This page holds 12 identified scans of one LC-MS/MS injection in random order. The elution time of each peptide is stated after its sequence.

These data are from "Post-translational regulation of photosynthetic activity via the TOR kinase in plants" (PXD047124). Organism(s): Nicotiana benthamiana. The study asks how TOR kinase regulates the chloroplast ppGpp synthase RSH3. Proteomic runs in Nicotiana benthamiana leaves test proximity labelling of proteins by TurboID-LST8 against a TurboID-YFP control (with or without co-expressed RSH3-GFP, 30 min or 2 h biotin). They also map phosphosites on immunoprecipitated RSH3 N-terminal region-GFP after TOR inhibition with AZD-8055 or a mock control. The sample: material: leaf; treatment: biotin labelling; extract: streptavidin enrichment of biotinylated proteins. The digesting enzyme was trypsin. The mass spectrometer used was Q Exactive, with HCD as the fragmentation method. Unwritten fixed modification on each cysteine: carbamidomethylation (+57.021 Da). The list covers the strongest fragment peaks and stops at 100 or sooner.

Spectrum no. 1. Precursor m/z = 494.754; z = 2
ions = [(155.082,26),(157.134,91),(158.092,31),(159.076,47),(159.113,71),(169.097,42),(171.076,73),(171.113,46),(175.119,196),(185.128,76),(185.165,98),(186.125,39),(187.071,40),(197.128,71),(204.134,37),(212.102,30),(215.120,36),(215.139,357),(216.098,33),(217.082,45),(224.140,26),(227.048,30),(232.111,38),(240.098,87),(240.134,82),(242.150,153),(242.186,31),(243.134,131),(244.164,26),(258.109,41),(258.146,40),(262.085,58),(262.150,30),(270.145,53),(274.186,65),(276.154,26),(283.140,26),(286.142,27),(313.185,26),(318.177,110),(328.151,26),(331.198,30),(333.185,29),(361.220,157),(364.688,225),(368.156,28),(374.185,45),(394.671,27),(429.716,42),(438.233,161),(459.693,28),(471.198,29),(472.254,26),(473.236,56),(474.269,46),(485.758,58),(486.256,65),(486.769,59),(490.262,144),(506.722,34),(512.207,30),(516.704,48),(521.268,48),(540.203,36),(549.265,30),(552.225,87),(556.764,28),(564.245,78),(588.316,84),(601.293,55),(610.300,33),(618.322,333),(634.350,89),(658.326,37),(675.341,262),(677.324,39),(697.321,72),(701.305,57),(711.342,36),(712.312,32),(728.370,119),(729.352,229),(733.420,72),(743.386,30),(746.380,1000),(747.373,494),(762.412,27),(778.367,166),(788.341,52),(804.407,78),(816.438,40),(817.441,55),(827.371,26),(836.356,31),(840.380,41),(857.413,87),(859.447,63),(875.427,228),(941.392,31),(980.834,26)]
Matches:
1. LEQQESVR [near certain, 99%]
Annotated peaks:
m/z 746.380: y6
m/z 215.139: a2
m/z 618.322: y5
m/z 729.352: y6-NH3
m/z 875.427: y7
m/z 364.688: y6-H2O 2+
m/z 175.119: y1
m/z 361.220: y3
m/z 490.262: y4
m/z 243.134: b2
m/z 728.370: y6-H2O
m/z 240.098: int EQ-H2O
m/z 857.413: y7-H2O
m/z 697.321: b6-H2O
m/z 486.256: prec-H2O 2+ isotope
m/z 274.186: y2
m/z 485.758: prec-H2O 2+
m/z 473.236: y4-NH3
m/z 601.293: y5-NH3
m/z 217.082: int ES
m/z 258.109: int EQ
m/z 158.092: y1-NH3
m/z 472.254: y4-H2O
Recorded at 9.8 min

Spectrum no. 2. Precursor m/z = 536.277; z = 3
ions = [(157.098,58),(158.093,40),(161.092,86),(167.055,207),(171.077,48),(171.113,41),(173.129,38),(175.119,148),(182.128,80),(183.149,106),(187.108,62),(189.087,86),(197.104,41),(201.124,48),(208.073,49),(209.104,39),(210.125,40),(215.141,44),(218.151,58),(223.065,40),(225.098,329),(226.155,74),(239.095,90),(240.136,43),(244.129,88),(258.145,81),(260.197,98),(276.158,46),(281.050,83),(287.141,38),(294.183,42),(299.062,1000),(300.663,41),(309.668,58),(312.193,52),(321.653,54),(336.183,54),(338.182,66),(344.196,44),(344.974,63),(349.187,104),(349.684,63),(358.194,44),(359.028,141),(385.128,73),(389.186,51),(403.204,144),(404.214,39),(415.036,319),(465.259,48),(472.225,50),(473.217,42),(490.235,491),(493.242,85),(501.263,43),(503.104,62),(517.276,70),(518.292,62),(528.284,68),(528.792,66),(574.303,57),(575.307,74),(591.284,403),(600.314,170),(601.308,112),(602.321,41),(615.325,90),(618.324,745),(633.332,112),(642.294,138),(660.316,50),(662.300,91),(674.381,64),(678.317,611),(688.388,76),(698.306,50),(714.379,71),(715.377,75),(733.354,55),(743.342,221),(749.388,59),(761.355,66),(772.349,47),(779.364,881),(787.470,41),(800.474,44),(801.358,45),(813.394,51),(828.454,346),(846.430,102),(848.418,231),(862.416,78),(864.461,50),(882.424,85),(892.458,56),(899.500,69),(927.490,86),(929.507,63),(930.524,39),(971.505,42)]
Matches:
1. KPYQTPITSTSNNR [near certain, 99%]
Annotated peaks:
m/z 779.364: y7
m/z 618.324: b5
m/z 678.317: y6
m/z 490.235: y4
m/z 591.284: y5
m/z 828.454: b7
m/z 600.314: b5-H2O
m/z 175.119: y1
m/z 403.204: y3
m/z 349.187: b6-H2O 2+
m/z 189.087: int TS
m/z 161.092: int TS-CO
m/z 715.377: b6
m/z 226.155: b2
m/z 517.276: b4
m/z 761.355: y7-H2O
m/z 929.507: b8
m/z 309.668: b5 2+
m/z 892.458: y8
m/z 312.193: int TPI
m/z 472.225: y4-H2O
m/z 465.259: b8 2+
m/z 171.077: int TS-H2O
m/z 215.141: int IT
m/z 358.194: b6 2+
m/z 294.183: int TPI-H2O
m/z 300.663: b5-H2O 2+
m/z 158.093: y1-NH3
m/z 287.141: y5-H2O 2+
Further peaks fit a co-eluting peptide: SHCIAEVEK/2 at m/z 536.76, with b2 225.098, y2 276.158, b3 385.128, y5 575.307, y6 688.388, y7 848.418
Recorded at 12.3 min

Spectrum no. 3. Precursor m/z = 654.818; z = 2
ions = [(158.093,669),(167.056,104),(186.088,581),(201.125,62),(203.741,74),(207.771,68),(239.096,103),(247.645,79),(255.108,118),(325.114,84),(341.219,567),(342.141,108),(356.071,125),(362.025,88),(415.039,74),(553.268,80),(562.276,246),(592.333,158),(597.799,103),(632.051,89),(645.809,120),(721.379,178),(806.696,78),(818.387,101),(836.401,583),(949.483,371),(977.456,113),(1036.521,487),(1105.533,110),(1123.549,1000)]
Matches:
1. NASSIDESTKEK [near certain, 99%]
Annotated peaks:
m/z 1123.549: y10
m/z 158.093: a2
m/z 836.401: y7
m/z 186.088: b2
m/z 1036.521: y9
m/z 949.483: y8
m/z 562.276: y10 2+
m/z 721.379: y6
m/z 592.333: y5
m/z 645.809: prec-H2O 2+
m/z 255.108: b3-H2O
m/z 1105.533: y10-H2O
m/z 342.141: b4-H2O
m/z 597.799: y11 2+
m/z 818.387: y7-H2O
m/z 553.268: y10-H2O 2+
m/z 201.125: int SI
Recorded at 9.3 min

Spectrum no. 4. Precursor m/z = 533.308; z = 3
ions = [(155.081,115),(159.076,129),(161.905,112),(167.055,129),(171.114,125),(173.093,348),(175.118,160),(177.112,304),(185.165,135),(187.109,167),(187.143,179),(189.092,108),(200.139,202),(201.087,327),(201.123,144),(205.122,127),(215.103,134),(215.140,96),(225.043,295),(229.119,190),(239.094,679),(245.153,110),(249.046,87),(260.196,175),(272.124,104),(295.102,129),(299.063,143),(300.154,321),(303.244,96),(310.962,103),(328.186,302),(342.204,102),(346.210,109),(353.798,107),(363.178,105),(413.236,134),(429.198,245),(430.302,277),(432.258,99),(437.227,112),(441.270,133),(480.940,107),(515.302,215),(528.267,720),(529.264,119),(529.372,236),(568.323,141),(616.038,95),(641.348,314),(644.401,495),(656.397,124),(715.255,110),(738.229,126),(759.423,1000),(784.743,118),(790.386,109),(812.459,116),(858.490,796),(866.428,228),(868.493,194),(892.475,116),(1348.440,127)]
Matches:
1. AEVLDIVVDDVGLLK [near certain, 99%]
Annotated peaks:
m/z 759.423: y7
m/z 858.490: y8
m/z 528.267: b5
m/z 644.401: y6
m/z 173.093: a2
m/z 201.087: b2
m/z 300.154: b3
m/z 641.348: b6
m/z 328.186: int VLD
m/z 430.302: y4
m/z 429.198: int VVDD
m/z 529.372: y5
m/z 229.119: int EV
m/z 187.143: y3 2+
m/z 260.196: y2
m/z 187.109: int VD-CO
m/z 201.123: int EV-CO
m/z 215.103: int VD
m/z 413.236: b4
m/z 441.270: int VLDI
m/z 272.124: int DVG
m/z 342.204: int EVL
Recorded at 49.0 min

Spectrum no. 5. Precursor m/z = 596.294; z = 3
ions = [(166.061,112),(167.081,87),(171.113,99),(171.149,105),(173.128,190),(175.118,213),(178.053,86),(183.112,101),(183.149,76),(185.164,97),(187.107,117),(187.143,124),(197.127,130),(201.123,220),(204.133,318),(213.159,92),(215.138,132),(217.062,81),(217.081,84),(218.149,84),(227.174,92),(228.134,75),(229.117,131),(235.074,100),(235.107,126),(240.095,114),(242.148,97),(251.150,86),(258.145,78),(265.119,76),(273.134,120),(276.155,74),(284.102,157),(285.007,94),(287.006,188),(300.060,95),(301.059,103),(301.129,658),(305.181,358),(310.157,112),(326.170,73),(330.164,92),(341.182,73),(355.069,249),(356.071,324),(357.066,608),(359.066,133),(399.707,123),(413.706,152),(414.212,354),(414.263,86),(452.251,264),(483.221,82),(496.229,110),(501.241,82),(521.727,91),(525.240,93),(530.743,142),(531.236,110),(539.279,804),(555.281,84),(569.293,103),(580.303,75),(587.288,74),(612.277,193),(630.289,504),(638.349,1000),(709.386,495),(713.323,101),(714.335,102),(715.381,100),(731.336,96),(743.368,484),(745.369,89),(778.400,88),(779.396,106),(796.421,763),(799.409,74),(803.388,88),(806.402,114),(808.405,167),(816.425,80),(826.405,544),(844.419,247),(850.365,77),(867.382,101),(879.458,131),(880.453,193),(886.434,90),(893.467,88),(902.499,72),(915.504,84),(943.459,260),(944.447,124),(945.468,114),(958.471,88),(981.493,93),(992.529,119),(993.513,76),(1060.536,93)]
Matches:
1. YHLSELTM[Oxidation]SAVSFTGK [near certain, 99%]
Annotated peaks:
m/z 638.349: y6
m/z 539.279: y5
m/z 796.421: y8
m/z 301.129: b2
m/z 826.405: b7-H2O
m/z 630.289: b5
m/z 709.386: y7
m/z 743.368: b6
m/z 305.181: y3
m/z 414.212: b3
m/z 204.133: y2
m/z 452.251: y4
m/z 943.459: y9
m/z 844.419: b7
m/z 201.123: int LS
m/z 612.277: b5-H2O
m/z 173.128: int LS-CO
m/z 413.706: b7-H2O 2+
m/z 530.743: b9-H2O 2+
m/z 215.138: int LT
m/z 879.458: y9-CH4SO
m/z 197.127: int LT-H2O
m/z 235.107: int SF
m/z 187.143: int LT-CO
m/z 273.134: a2
m/z 187.107: y2-NH3
m/z 496.229: b8 2+
m/z 779.396: y8-NH3
m/z 183.112: int LS-H2O
m/z 235.074: int M[Oxidation]S
m/z 171.113: int AV
m/z 330.164: int LSE
m/z 803.388: y15-H2O 2+
m/z 778.400: y8-H2O
m/z 251.150: int HL
m/z 217.081: int SE
m/z 501.241: b4
m/z 217.062: int M[Oxidation]S-H2O
m/z 816.425: a7
m/z 258.145: int SAV
Recorded at 32.0 min

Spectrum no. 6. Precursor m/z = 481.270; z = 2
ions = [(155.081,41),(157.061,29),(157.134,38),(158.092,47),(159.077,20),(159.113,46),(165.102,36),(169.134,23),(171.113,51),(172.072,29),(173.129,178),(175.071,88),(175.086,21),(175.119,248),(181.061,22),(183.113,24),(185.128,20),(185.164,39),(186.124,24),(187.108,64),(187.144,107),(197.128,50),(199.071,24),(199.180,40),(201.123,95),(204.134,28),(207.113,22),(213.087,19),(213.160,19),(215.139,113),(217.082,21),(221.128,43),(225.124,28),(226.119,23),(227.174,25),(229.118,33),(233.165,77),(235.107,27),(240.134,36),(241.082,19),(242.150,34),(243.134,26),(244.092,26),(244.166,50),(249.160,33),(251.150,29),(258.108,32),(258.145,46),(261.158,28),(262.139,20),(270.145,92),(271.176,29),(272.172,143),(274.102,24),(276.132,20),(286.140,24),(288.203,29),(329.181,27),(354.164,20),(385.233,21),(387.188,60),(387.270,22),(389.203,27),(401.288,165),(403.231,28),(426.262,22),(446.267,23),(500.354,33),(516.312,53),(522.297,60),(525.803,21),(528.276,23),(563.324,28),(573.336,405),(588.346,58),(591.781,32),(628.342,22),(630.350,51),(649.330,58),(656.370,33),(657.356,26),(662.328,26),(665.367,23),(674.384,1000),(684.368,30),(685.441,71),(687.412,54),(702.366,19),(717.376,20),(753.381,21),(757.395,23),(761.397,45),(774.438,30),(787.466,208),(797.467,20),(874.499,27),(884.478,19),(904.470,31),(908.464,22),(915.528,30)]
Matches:
1. SSITGDLIR [near certain, 99%]
Annotated peaks:
m/z 674.384: y6
m/z 573.336: y5
m/z 175.119: y1
m/z 787.466: y7
m/z 173.129: int SI-CO
m/z 401.288: y3
m/z 215.139: int IT
m/z 187.144: int IT-CO
m/z 201.123: int SI
m/z 270.145: b3-H2O
m/z 175.071: b2
m/z 387.188: int ITGD
m/z 516.312: y4
m/z 197.128: int IT-H2O
m/z 158.092: y1-NH3
m/z 199.180: int LI-CO
m/z 656.370: y6-H2O
m/z 229.118: int DL
m/z 157.061: b2-H2O
m/z 271.176: y2-NH3
m/z 288.203: y2
m/z 329.181: y6-NH3 2+
m/z 874.499: y8
m/z 389.203: b4
m/z 657.356: y6-NH3
m/z 227.174: int LI
m/z 286.140: int GDL
m/z 183.113: int SI-H2O
m/z 274.102: int TGD
m/z 385.233: y7-H2O 2+
m/z 159.077: int TG
Recorded at 21.6 min

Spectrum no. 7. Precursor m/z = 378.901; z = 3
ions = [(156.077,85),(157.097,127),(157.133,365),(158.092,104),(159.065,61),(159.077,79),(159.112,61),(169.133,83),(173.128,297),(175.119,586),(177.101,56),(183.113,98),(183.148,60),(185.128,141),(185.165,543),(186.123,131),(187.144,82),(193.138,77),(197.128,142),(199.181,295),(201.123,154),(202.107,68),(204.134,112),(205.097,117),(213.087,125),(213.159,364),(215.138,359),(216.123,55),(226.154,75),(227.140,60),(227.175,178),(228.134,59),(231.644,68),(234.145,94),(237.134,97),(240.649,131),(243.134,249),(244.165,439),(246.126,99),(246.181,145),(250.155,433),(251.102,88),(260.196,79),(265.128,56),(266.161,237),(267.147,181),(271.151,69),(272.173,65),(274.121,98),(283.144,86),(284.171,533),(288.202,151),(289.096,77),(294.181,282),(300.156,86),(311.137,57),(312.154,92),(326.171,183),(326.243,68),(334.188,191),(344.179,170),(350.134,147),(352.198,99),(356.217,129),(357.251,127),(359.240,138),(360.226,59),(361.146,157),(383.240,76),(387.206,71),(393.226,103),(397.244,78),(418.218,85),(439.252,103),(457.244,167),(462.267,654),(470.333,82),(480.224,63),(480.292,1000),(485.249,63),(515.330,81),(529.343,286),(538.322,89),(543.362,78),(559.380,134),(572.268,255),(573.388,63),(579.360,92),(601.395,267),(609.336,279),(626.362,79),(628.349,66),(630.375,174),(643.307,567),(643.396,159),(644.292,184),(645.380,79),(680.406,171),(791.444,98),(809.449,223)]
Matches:
1. VLLETVPVHK [near certain, 99%]
Annotated peaks:
m/z 480.292: y4
m/z 185.165: a2
m/z 284.171: y2
m/z 213.159: b2
m/z 266.161: y2-H2O
m/z 809.449: y7
m/z 334.188: int PVH
m/z 326.171: int LET-H2O
m/z 267.147: y2-NH3
m/z 680.406: y6
m/z 344.179: int LET
m/z 240.649: y4 2+
m/z 356.217: int LLE
m/z 791.444: y7-H2O
m/z 579.360: y5
m/z 538.322: b5-H2O
m/z 397.244: int TVPV
m/z 383.240: y3
m/z 326.243: b3
Recorded at 18.9 min

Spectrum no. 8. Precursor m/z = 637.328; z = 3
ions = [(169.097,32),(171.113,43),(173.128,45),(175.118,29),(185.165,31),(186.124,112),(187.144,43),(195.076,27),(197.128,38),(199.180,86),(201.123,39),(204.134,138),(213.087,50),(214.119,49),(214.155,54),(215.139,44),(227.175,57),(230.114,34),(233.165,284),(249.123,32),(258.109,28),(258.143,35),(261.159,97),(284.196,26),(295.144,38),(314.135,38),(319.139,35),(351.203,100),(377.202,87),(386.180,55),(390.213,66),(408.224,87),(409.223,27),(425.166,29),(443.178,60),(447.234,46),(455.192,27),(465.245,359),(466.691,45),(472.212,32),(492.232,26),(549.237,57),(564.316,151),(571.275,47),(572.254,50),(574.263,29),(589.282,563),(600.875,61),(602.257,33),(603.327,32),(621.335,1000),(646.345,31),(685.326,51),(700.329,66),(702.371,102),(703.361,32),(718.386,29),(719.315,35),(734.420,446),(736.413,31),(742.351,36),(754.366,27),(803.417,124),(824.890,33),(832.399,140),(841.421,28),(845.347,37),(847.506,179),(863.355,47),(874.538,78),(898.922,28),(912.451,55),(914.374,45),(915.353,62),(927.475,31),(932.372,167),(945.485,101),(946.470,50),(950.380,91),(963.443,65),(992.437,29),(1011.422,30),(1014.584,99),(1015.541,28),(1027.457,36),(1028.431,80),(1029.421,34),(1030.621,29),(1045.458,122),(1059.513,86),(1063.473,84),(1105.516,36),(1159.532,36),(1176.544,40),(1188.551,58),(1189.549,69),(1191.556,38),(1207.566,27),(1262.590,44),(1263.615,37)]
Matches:
1. AATNNFDESLLLGVGGFGK [near certain, 99%]
Annotated peaks:
m/z 621.335: y7
m/z 734.420: y8
m/z 465.245: y5
m/z 847.506: y9
m/z 932.372: b9-H2O
m/z 564.316: y6
m/z 204.134: y2
m/z 1045.458: b10-H2O
m/z 186.124: y2-H2O
m/z 351.203: y3
m/z 950.380: b9
m/z 408.224: y4
m/z 199.180: int LL-CO
m/z 1063.473: b10
m/z 390.213: y4-H2O
m/z 227.175: int LL
m/z 214.119: int GVG
m/z 863.355: b8
m/z 173.128: int SL-CO
m/z 171.113: int LG
m/z 1176.544: b11
m/z 201.123: int SL
m/z 845.347: b8-H2O
m/z 1159.532: b11-NH3
m/z 319.139: int GGFG
m/z 602.257: b6-NH3
m/z 472.212: b5
m/z 646.345: y13 2+
m/z 455.192: b5-NH3
m/z 284.196: int LLG
Further peaks fit a co-eluting peptide: LFTFHADICTLPDTEK/3 at m/z 636.65, with b2 261.159, y3 377.202, y4 492.232, y5 589.282, y6 702.371, y7 803.417, b7 832.399, b8 945.485, y8 963.443, b9 1105.516, y10 1191.556, y11 1262.590
Recorded at 43.4 min

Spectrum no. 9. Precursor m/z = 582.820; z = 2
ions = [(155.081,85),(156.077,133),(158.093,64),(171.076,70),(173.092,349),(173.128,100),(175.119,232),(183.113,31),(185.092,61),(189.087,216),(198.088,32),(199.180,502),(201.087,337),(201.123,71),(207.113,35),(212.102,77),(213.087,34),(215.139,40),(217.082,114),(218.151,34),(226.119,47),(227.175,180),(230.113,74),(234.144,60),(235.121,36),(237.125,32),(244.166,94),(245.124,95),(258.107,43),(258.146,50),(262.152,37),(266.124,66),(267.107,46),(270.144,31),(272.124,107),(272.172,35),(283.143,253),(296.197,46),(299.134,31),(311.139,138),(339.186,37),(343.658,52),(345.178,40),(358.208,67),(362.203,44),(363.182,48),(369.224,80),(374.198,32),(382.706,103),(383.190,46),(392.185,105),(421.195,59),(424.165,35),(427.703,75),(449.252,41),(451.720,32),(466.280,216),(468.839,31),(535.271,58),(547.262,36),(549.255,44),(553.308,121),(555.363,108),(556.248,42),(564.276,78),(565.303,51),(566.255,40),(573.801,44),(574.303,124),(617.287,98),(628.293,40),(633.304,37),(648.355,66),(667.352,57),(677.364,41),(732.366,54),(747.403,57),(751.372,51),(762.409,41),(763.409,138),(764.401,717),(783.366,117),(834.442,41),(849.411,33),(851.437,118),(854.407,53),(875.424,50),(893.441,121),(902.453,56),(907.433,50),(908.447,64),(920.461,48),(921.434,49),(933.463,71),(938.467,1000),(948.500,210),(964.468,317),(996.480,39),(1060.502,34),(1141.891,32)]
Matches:
1. LISSPNSPPPR [near certain, 99%]
Annotated peaks:
m/z 938.467: y9
m/z 764.401: y7
m/z 199.180: a2
m/z 175.119: y1
m/z 466.280: y4
m/z 227.175: b2
m/z 574.303: prec-NH3 2+
m/z 553.308: y5
m/z 851.437: y8
m/z 272.124: int SSP
m/z 382.706: y7 2+
m/z 369.224: y3
m/z 158.093: y1-NH3
m/z 667.352: y6
m/z 921.434: y9-NH3
m/z 920.461: y9-H2O
m/z 296.197: b3-H2O
m/z 449.252: y4-NH3
m/z 272.172: y2
m/z 299.134: int SPN
Recorded at 13.3 min

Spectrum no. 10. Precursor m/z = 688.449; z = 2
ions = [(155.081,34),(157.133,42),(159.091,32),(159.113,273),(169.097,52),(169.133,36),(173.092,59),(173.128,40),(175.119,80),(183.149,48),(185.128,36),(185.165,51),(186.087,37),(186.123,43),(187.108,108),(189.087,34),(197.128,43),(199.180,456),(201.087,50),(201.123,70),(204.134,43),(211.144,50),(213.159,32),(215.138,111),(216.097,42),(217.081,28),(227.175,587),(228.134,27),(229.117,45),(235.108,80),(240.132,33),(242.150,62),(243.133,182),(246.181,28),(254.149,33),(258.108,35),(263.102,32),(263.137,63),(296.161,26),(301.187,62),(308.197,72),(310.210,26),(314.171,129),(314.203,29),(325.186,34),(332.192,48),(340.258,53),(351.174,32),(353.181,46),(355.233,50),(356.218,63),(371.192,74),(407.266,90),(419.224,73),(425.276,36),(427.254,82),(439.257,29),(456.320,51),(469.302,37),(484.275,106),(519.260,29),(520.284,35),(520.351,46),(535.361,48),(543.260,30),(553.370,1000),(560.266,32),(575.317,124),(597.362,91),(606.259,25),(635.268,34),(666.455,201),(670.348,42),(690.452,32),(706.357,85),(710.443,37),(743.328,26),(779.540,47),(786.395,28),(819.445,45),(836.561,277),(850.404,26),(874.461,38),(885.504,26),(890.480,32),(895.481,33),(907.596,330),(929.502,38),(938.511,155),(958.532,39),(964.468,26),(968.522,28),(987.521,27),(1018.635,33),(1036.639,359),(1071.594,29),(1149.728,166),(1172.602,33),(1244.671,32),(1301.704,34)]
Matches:
1. ILIEAGILPPLVK [near certain, 99%]
Annotated peaks:
m/z 553.370: y5
m/z 227.175: b2
m/z 199.180: a2
m/z 1036.639: y10
m/z 907.596: y9
m/z 836.561: y8
m/z 666.455: y6
m/z 243.133: int IE
m/z 1149.728: y11
m/z 314.171: int IEA
m/z 215.138: int IE-CO
m/z 597.362: b6
m/z 407.266: int PPLV
m/z 427.254: int LIEA
m/z 371.192: int IEAG
m/z 308.197: int LPP
m/z 356.218: int LIE
m/z 242.150: int AGI
m/z 173.092: int EA-CO
m/z 340.258: b3
m/z 456.320: y4
m/z 185.165: int LV-CO
m/z 201.087: int EA
m/z 355.233: int AGIL
m/z 211.144: int LP
m/z 183.149: int LP-CO
m/z 779.540: y7
m/z 710.443: b7
m/z 469.302: b4
m/z 258.108: int EAG
m/z 1018.635: y10-H2O
m/z 213.159: int LV
m/z 246.181: y2
m/z 296.161: int IEA-H2O
m/z 310.210: int PLV
Further peaks fit a co-eluting peptide: SVSGAFRPGVLTALMGVSGAGK/3 at m/z 688.04, with b2 187.108, y2 204.134, y4 332.192, y5 419.224, y7 575.317, y8 706.357, y10 890.480, b11 1071.594
Recorded at 42.5 min

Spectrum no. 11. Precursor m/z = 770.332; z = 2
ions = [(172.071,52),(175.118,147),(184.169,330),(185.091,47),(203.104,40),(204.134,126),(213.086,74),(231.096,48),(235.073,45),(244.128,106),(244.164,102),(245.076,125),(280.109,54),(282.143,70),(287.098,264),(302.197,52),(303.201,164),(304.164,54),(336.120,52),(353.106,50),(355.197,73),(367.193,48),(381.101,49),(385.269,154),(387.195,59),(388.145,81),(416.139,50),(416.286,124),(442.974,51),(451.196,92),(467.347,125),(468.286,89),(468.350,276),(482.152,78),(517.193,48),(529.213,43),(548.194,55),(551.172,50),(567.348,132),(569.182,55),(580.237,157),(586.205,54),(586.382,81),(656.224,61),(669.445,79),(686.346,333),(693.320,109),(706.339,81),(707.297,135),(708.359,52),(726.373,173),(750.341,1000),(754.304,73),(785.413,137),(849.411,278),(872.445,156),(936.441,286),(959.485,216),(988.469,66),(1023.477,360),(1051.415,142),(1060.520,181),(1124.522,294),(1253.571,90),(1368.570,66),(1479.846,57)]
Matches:
1. GNDETSSVGLEM[Oxidation]ER [near certain, 99%]
Annotated peaks:
m/z 750.341: y6
m/z 1023.477: y9
m/z 686.346: y6-CH4SO
m/z 1124.522: y10
m/z 936.441: y8
m/z 849.411: y7
m/z 287.098: b3
m/z 1060.520: y10-CH4SO
m/z 580.237: y4
m/z 872.445: y8-CH4SO
m/z 175.118: y1
m/z 785.413: y7-CH4SO
m/z 245.076: int DE
m/z 693.320: y5
m/z 244.128: int SVG
m/z 451.196: y3
m/z 1253.571: y11
m/z 388.145: a4
m/z 213.086: int ET-H2O
m/z 387.195: y3-CH4SO
m/z 304.164: y2
m/z 586.205: b6-H2O
m/z 172.071: b2
m/z 416.139: b4
m/z 517.193: b5
m/z 231.096: int ET
Recorded at 15.3 min

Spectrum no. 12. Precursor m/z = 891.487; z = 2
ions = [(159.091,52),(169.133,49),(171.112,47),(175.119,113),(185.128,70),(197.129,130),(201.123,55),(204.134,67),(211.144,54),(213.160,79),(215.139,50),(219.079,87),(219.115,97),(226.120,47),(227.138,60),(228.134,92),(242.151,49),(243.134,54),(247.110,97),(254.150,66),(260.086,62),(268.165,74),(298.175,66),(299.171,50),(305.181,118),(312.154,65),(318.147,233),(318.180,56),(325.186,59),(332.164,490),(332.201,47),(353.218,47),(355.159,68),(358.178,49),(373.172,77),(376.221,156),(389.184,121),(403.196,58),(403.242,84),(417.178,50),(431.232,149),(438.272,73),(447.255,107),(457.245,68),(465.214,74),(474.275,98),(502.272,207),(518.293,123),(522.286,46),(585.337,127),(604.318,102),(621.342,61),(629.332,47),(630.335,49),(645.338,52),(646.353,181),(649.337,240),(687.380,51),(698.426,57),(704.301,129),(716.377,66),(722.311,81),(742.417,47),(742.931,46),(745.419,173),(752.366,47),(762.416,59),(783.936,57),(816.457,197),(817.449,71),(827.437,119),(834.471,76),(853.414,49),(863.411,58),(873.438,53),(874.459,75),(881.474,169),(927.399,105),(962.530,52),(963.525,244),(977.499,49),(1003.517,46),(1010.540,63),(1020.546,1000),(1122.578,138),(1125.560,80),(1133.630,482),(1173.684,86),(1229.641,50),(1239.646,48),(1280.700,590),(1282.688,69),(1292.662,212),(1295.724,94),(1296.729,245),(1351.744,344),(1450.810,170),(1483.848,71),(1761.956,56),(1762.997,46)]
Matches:
1. LAM[Oxidation]VAFLGFAVQAAATGK [near certain, 99%]
Annotated peaks:
m/z 1020.546: y11
m/z 1280.700: y13
m/z 332.164: b3
m/z 1133.630: y12
m/z 1351.744: y14
m/z 963.525: y10
m/z 649.337: b6
m/z 318.147: int AM[Oxidation]V
m/z 502.272: b5
m/z 816.457: y9
m/z 646.353: y7
m/z 745.419: y8
m/z 1450.810: y15
m/z 376.221: y4
m/z 431.232: b4
m/z 585.337: b6-CH4SO
m/z 518.293: y6
m/z 389.184: int AM[Oxidation]VA
m/z 305.181: y3
m/z 447.255: y5
m/z 474.275: a5
m/z 247.110: int M[Oxidation]V
m/z 219.115: int M[Oxidation]V-CO
m/z 228.134: int VQ
m/z 219.079: int AM[Oxidation]
m/z 268.165: b3-CH4SO
m/z 465.214: int M[Oxidation]VAF
m/z 438.272: b5-CH4SO
m/z 185.128: b2
m/z 204.134: y2
m/z 621.342: a6
m/z 762.416: b7
m/z 698.426: b7-CH4SO
m/z 318.180: int VAF
m/z 299.171: int AVQ
m/z 171.112: int VA
m/z 1003.517: y11-NH3
Recorded at 45.5 min